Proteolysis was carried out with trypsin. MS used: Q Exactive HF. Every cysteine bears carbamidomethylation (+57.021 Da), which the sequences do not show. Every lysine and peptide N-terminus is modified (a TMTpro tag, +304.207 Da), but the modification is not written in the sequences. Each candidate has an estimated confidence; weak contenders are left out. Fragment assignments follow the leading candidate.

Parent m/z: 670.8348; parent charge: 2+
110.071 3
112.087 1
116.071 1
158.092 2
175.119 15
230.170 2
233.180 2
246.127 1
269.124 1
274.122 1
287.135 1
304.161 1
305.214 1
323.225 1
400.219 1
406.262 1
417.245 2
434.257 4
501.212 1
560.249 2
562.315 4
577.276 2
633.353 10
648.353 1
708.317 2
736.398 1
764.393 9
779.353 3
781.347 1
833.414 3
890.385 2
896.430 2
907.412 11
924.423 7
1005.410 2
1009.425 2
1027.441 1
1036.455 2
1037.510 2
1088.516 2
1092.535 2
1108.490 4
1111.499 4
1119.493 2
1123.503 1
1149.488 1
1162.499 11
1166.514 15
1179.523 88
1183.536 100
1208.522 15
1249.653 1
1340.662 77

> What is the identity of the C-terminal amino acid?
Arginine, written R.

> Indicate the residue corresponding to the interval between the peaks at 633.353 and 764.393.
That is a gap of 131.040, so it matches methionine (M) (residue mass 131.040).

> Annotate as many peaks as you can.
175.119: y1 | 304.161: y2 | 417.245: y3 | 577.276: y4 | 708.317: y5 | 779.353: y6 | 907.412: y7 | 434.257: b1 | 562.315: b2 | 633.353: b3 | 764.393: b4 | 924.423: b5 | 1037.510: b6 | 158.092: y1-NH3 | 287.135: y2-NH3 | 400.219: y3-NH3 | 560.249: y4-NH3 | 890.385: y7-NH3 | 406.262: a1 | 736.398: a4 | 896.430: a5 | 1340.662: precursor | 112.087: R-NH3 immonium | 305.214: whole tag

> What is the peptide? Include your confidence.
{"EQAMCLER": 0.99}

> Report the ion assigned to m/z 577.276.
The m/z 577.276 peak is y4, meaning the last 4 residues (CLER), charge 1+.

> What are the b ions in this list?
b1, b2, b3, b4, b5 and b6.